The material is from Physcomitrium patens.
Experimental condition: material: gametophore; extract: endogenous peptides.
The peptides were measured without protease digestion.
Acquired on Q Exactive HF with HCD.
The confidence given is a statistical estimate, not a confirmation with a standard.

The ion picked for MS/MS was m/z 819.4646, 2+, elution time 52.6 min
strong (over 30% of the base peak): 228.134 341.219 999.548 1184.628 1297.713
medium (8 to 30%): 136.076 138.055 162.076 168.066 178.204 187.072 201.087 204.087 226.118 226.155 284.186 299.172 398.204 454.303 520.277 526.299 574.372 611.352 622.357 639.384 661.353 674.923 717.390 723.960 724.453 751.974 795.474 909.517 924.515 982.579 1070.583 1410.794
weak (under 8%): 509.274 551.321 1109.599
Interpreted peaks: y2-H2O at 187.07, internal AE at 201.09, b2 at 228.13, internal INA at 299.17, b3 at 341.22, b4 at 454.30, b5-NH3 at 551.32, internal PLQGSK at 611.35, b6-NH3 at 622.36, b6 at 639.38, y7 at 661.35, y10 at 999.55, y11 at 1070.58, y12 at 1184.63, y13 at 1297.71, y14 at 1410.79
Peptide: INIINAPLQGSKIAEG (high)
Chemical formula: C72H124N20O23; Precursor error: -0.1 ppm; Matched intensity: 63%; Backbone bonds with an ion: 6 of 15; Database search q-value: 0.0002; Protein: Uncharacterized protein (LOC112291799, A0A2K1JIX3); Precursor neutral mass: 1636.915 Da